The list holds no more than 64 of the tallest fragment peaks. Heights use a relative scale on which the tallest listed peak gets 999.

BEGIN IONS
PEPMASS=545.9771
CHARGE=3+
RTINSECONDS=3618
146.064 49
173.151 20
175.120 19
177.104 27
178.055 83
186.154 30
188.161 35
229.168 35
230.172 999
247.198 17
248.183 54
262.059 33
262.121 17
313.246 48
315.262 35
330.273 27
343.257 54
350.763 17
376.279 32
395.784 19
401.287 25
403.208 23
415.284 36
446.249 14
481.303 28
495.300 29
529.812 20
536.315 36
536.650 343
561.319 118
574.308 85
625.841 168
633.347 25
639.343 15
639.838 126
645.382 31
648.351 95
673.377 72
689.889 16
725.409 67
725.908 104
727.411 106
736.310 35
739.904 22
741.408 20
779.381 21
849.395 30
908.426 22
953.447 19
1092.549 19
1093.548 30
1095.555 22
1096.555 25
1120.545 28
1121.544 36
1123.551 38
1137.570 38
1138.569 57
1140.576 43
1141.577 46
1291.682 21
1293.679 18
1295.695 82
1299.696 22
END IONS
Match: [TMT6plex]-LK[TMT6plex]EC[Carbamidomethyl]C[Carbamidomethyl]E[Dehydrated]K[TMT6plex] - very weak / [TMT6plex]-IK[TMT6plex]EC[Carbamidomethyl]C[Carbamidomethyl]E[Dehydrated]K[TMT6plex] - very weak
I/L variants: identical fragment masses.
Fragment annotation for the leading candidate: [(230.172, "whole tag"), (315.262, "a1"), (343.257, "b1"), (350.763, "b2^2"), (376.279, "y1"), (415.284, "b3^2"), (495.300, "b4^2"), (1293.679, "y6")]

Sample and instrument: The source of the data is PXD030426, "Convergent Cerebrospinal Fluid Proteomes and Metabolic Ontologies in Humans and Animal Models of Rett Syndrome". Organisms in this study: Homo sapiens and Rattus norvegicus. enzyme=trypsin. Acquisition details: instrument Orbitrap Fusion Lumos, fragmentation HCD.